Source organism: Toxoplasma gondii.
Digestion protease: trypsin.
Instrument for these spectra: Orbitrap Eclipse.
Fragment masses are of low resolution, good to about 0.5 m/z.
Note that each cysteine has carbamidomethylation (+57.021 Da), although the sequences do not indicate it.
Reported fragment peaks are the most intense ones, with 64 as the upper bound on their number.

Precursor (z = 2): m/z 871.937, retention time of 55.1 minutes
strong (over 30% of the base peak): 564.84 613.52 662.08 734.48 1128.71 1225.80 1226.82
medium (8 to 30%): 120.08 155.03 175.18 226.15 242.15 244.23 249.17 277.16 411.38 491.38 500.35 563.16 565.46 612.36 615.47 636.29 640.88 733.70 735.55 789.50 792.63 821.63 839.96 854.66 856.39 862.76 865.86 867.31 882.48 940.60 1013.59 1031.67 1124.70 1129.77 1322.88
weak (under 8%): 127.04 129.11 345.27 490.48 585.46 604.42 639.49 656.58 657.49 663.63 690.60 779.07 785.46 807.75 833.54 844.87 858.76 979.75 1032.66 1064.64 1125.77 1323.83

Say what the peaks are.
y2 +PK 244.23
y3 +T 345.27
y6 +PYE 734.48
y7 +V 833.54
y9 +PT 1031.67
y10 +P 1128.71
y10++ 564.84
y11 +P 1225.80
y11++ 613.52
y12 +P 1322.88
y12++ 662.08
y13++ +G 690.60
b2 +FE 277.16
b6 615.47
y1-H2O 129.11
y9-H2O 1013.59
y11-H2O++ 604.42
y15-H2O++ 789.50
b5-H2O 500.35
a2 249.17
a5 490.48
y6 isotope 735.55
y9 isotope 1032.66
y10 isotope 1129.77
y11 isotope 1226.82
y12 isotope 1323.83

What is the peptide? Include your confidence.
FESGPPPPTVPYETPK, 99%

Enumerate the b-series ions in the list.
b2 and b6.